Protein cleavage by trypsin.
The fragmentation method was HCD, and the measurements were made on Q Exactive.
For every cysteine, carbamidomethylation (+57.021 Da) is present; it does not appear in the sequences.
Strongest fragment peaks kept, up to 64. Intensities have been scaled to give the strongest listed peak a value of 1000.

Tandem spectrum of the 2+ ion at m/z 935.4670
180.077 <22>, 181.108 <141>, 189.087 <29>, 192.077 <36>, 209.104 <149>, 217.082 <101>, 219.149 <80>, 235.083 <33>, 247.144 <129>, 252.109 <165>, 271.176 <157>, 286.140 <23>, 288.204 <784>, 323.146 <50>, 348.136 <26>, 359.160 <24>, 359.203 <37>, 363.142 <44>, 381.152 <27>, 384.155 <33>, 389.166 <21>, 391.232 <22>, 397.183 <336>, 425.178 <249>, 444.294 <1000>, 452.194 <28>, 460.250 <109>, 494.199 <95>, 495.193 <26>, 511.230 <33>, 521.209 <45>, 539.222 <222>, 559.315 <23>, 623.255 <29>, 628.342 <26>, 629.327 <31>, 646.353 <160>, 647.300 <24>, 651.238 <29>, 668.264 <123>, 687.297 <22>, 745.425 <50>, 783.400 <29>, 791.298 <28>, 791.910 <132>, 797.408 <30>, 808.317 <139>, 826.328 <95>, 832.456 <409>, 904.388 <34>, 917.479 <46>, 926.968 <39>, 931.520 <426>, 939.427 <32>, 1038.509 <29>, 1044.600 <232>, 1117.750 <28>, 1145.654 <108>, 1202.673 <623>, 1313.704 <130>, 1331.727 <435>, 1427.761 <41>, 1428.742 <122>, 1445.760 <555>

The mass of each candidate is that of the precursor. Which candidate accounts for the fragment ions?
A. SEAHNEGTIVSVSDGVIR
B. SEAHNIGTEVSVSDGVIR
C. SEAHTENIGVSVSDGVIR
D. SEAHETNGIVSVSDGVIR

SEAHNEGTIVSVSDGVIR, option A. b and y ions matched: 19 for A, 14 for B, 12 for C and 14 for D.

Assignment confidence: very strong
Fragment assignments:
mz,ion
181.11,internal-AH-28
189.09,a2
209.10,internal-AH
217.08,b2
252.11,internal-HN
271.18,y2-17
288.20,y2
323.15,internal-AHN
363.14,internal-HNE-18
381.15,internal-HNE
389.17,internal-SVSD
397.18,a4
425.18,b4
444.29,y4
511.23,b10-17^2
521.21,b5-18
539.22,b5
559.32,y5
628.34,y6-18
629.33,y6-17
646.35,y6
647.30,b13-18^2
651.24,b6-17
668.26,b6
745.43,y7
783.40,y15-17^2
791.91,y15^2
808.32,b8-18
826.33,b8
832.46,y8
931.52,y9
939.43,b9
1044.60,y10
1145.65,y11
1202.67,y12
1313.70,y13-18
1331.73,y13
1427.76,y14-18
1428.74,y14-17
1445.76,y14